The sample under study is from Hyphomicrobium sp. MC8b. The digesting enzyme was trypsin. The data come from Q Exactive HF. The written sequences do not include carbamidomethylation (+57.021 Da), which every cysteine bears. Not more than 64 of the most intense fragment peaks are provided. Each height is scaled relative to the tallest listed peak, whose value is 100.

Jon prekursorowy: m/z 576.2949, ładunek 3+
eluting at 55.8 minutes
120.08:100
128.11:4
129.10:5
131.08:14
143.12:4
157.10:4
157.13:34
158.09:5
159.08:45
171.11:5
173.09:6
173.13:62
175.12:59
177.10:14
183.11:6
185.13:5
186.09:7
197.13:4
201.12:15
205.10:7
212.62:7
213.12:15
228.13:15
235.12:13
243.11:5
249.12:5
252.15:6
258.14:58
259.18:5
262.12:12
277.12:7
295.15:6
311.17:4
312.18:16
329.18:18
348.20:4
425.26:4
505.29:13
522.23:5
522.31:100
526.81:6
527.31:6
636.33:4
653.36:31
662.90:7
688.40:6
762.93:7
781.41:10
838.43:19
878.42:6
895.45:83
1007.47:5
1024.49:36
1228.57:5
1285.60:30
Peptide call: TGVAIGGFEGGQMPLHR (99%)
PTMs: none
Formula: C75H119N23O22S
Calculated monoisotopic mass: 1725.8621 Da
Precursor error: +0.5 ppm
Intensity explained: 81%
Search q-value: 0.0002
Marked peaks: 120.08 immonium F, 522.31 y4, 895.45 y8, 175.12 y1, 258.14 b3, 159.08 b2, 1024.49 y9, 157.13 AI-CO internal, 653.36 y5, 1285.60 y12, 838.43 y7, 329.18 b4, 312.18 y2, 228.13 GVA internal, 131.08 a2, 177.10 GF-CO internal, 505.29 y4-NH3, 262.12 GGF internal, 781.41 y6, 186.09 GQ internal, 205.10 GF internal, 277.12 FE internal, 878.42 y8-NH3, 295.15 y2-NH3, 171.11 VA internal, 129.10 GV-CO internal, 185.13 AI internal, 243.11 GGQ internal, 1007.47 y9-NH3, 158.09 y1-NH3, 249.12 FE-CO internal, 636.33 y5-NH3, 143.12 VA-CO internal, 425.26 y3, 348.20 PLH internal, 157.10 GV internal, 311.17 b4-H2O